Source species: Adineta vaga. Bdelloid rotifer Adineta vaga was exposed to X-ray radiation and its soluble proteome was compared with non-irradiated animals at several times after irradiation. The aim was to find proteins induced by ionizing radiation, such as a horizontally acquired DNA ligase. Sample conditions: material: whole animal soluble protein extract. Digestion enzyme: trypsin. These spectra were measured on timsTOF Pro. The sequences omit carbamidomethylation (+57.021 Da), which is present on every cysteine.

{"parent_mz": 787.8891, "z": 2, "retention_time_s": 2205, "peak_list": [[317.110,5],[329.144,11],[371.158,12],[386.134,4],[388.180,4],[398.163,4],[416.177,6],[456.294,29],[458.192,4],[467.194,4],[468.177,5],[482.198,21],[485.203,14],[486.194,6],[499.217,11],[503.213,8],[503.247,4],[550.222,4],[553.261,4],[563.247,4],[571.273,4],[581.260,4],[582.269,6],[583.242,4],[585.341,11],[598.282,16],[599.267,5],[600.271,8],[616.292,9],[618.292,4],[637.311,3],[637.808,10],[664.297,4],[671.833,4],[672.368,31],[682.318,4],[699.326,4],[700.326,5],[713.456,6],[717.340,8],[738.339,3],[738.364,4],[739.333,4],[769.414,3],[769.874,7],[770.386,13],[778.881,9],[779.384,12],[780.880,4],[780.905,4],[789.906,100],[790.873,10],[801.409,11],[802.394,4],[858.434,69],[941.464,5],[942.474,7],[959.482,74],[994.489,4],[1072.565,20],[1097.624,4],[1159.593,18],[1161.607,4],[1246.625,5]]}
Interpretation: VDNSSLTGESEPLAR
Estimated probability: 0.99
Explained intensity: 55%
Bonds covered: 9 of 14
Measured neutral mass: 1573.764 Da
Order taken from the database: V1-N3, P12-R15
Explained peaks: 317.110: internal DNS, 329.144: b3, 388.180: a4, 398.163: b4-H2O, 416.177: b4, 456.294: y4, 485.203: b5-H2O, 503.213: b5, 585.341: y5, 598.282: b6-H2O, 599.267: b6-NH3, 616.292: b6, 671.833: y13-H2O++, 672.368: y6, 699.326: b7-H2O, 717.340: b7, 778.881: p-H2O++, 779.384: p-NH3++, 801.409: y7, 858.434: y8, 941.464: y9-H2O, 959.482: y9, 1072.565: y10, 1159.593: y11, 1246.625: y12